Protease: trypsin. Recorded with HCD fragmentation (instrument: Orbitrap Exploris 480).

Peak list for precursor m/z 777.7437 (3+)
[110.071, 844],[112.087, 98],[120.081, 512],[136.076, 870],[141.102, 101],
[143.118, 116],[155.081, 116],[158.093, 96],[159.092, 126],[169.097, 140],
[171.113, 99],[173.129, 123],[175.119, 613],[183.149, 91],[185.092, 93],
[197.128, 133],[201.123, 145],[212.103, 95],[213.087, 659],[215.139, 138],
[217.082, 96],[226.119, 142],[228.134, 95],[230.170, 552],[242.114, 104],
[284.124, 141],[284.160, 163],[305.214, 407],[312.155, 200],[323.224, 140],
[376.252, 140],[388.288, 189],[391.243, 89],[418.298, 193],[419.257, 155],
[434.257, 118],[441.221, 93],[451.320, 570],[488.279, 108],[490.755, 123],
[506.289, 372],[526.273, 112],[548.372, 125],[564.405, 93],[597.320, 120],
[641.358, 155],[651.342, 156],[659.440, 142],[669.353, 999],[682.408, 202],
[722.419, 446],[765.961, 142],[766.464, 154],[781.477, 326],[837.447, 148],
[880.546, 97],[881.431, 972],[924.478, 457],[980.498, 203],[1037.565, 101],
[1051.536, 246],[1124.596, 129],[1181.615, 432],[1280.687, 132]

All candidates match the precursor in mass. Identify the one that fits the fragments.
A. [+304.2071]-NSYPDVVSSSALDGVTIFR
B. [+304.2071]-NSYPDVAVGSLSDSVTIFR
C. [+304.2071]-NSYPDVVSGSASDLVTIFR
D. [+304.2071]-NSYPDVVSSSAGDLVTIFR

Option B, [+304.2071]-NSYPDVAVGSLSDSVTIFR. b and y ions matched: 6 for A, 14 for B, 6 for C and 6 for D.

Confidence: 0.99
Fragment assignments:
175.12	y1+
722.42	y6+
837.45	y7+
924.48	y8+
1037.57	y9+
1124.60	y10+
1181.62	y11+
1280.69	y12+
419.26	b1+
506.29	b2+
669.35	b3+
881.43	b5+
980.50	b6+
1051.54	b7+
158.09	y1-NH3+
488.28	b2-H2O+
651.34	b3-H2O+
641.36	a3+
143.12	internal-VA-CO
171.11	internal-VA
173.13	internal-SL-CO
185.09	internal-PD-CO
197.13	internal-TI-H2O
201.12	internal-SL
213.09	internal-PD
215.14	internal-TI
228.13	internal-AVG
312.16	internal-PDV
112.09	Imm-R-NH3
120.08	Imm-F
136.08	Imm-Y
305.21	whole tag